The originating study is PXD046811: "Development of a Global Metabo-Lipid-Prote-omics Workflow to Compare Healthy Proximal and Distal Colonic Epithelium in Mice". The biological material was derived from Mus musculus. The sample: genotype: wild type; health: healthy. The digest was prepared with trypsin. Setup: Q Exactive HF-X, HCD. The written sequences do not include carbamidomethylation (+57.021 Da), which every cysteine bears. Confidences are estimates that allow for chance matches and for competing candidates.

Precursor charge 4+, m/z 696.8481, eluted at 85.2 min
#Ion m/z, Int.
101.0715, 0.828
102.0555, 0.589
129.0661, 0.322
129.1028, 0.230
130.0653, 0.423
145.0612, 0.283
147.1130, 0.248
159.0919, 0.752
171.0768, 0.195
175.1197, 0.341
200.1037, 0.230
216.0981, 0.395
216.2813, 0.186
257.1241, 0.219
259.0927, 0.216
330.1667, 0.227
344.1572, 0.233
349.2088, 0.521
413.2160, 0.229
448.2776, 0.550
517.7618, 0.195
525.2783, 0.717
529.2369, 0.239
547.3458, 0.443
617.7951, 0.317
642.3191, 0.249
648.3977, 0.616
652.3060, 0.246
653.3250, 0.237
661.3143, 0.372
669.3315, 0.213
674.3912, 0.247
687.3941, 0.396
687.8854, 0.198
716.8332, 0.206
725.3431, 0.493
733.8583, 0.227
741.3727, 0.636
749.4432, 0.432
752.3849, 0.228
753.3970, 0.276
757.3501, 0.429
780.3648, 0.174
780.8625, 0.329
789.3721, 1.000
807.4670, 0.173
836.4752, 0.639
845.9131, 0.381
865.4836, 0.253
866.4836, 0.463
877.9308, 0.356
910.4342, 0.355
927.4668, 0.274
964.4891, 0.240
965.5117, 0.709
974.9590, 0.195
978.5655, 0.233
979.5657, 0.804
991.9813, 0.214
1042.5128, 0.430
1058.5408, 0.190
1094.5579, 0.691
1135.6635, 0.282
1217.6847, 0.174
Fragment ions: 147.11 is y1 | 349.21 is y3 | 448.28 is y4 | 547.35 is y5 | 648.40 is y6 | 749.44 is y7 | 836.48 is y8 | 965.51 is y9 | 1094.56 is y10 | 529.24 is b4 | 642.32 is b5 | 757.35 is b6 | 617.80 is b9^2+ | 661.31 is b10^2+ | 725.34 is b11^2+ | 789.37 is b12^2+ | 845.91 is b13^2+ | 910.43 is b14^2+ | 974.96 is b15^2+ | 129.10 is y1-H2O | 652.31 is b10-H2O^2+ | 716.83 is b11-NH3^2+ | 780.36 is b12-H2O^2+ | 780.86 is b12-NH3^2+ | 216.10 is SQ internal | 257.12 is QQ internal | 259.09 is EE internal | 344.16 is SQQ internal | 101.07 is immonium Q | 102.06 is immonium E | 159.09 is immonium W
Best hit: NREELDKYWSQQIEESTTVVTTK (99%)
Modified residues: none
Theoretical neutral mass: 2783.3614 Da
Taxon: Mus musculus
Order not fixed by the main ion series: N1-E4, K7-W9